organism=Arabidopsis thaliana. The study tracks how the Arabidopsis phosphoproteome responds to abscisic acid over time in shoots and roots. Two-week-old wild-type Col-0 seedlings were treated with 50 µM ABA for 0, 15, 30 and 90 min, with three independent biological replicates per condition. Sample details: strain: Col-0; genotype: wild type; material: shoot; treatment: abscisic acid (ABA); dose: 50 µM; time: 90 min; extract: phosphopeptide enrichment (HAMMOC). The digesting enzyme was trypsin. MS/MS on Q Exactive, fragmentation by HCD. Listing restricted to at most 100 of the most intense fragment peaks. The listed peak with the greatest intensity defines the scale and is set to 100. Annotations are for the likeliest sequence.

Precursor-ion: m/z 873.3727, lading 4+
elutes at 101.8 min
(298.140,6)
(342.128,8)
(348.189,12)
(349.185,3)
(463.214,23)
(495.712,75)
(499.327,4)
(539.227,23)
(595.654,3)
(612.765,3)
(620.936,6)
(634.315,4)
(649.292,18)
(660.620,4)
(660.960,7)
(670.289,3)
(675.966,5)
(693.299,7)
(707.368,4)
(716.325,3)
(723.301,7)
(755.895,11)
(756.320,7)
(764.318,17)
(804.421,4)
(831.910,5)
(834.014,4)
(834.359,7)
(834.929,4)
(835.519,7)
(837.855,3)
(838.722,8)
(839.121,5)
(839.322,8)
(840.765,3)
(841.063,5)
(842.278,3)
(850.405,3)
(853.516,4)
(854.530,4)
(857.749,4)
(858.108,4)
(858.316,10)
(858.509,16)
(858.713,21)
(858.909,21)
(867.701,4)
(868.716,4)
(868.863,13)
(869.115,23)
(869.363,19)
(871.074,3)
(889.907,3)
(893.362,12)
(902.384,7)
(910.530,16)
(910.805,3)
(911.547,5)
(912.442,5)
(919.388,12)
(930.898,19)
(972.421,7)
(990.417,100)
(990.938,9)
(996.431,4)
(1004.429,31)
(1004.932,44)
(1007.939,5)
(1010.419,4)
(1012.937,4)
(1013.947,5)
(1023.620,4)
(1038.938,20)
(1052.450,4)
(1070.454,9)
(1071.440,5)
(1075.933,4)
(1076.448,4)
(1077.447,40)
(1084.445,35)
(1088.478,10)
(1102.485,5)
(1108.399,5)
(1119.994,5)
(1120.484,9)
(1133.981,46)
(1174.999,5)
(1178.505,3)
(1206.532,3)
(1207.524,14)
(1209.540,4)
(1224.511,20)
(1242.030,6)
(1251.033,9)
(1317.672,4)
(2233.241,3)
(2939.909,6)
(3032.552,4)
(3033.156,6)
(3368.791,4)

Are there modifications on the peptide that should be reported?
Yes, specifically oxidation on M14, carbamidomethylation on C18 and deamidation on N26.

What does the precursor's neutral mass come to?
M = (m/z − 1.00728) × 4 = 3489.462 Da.

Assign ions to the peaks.
m/z 298.14: b3-18
m/z 342.13: internal PED
m/z 348.19: y4
m/z 463.21: y5
m/z 495.71: y9^2
m/z 539.23: y10^2
m/z 612.77: y11^2
m/z 620.94: b16^3
m/z 649.29: y6
m/z 723.30: b18^3
m/z 756.32: b7
m/z 764.32: y7
m/z 834.36: b21^3
m/z 837.86: b14^2
m/z 868.86: p-18^4
m/z 869.12: p-17^4
m/z 869.36: p-17^4 13C
m/z 893.36: y8
m/z 902.38: b15^2
m/z 919.39: b8
m/z 930.90: b16^2
m/z 972.42: y9-18
m/z 990.42: y9
m/z 1004.43: b17^2
m/z 1004.93: b17^2 13C
m/z 1075.93: b18-17^2
m/z 1077.45: y10
m/z 1084.45: b18^2
m/z 1133.98: b19^2
m/z 1207.52: b20^2
m/z 1224.51: y11
m/z 1242.03: b21-18^2
m/z 1251.03: b21^2

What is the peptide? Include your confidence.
{"DSIDSTHYPVFHQM[+15.9949]EGFC[+57.0215]VFSPEDWN[+0.9840]GSGK": "confident"}